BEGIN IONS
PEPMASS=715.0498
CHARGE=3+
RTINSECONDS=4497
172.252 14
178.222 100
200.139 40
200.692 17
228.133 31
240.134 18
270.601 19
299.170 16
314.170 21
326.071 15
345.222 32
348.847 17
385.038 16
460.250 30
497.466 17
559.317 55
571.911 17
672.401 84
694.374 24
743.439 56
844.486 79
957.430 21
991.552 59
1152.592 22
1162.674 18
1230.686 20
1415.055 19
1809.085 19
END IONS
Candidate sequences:
#1 NLAELAVSDPAAFTALVDVAR, 99%
Mods: none; Theoretical neutral mass: 2142.1321 Da; Precursor error: -2.1 ppm; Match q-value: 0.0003; Observed mass: 2142.128 Da; Residues the ladder does not order: N1-L2, E4-D9, P10-A12, V19-R21
Fragment annotation:
200.139	a2
228.133	b2
240.134	internal-PAA
299.170	b3
314.170	internal-LAE
345.222	y3
460.250	y4
559.317	y5
672.401	y6
694.374	b7-NH3
743.439	y7
844.486	y8
991.552	y9
1152.592	b12
1230.686	y12

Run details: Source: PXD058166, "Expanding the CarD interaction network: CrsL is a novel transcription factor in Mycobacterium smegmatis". This one is from Mycolicibacterium smegmatis. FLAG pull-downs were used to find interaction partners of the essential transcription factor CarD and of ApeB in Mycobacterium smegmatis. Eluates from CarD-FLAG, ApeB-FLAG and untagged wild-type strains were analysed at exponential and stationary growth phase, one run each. Sample details: material: cells; genotype: ApeB-FLAG; treatment: anhydrotetracycline induction; dose: 10 ng/mL anhydrotetracycline; time: exponential phase (6 h); medium: Middlebrook 7H9 with 0.2% glycerol and 0.05% Tween 80; extract: anti-FLAG immunoprecipitation eluate. The proteins underwent trypsin digestion. Run on Orbitrap Fusion Lumos, fragmented with HCD.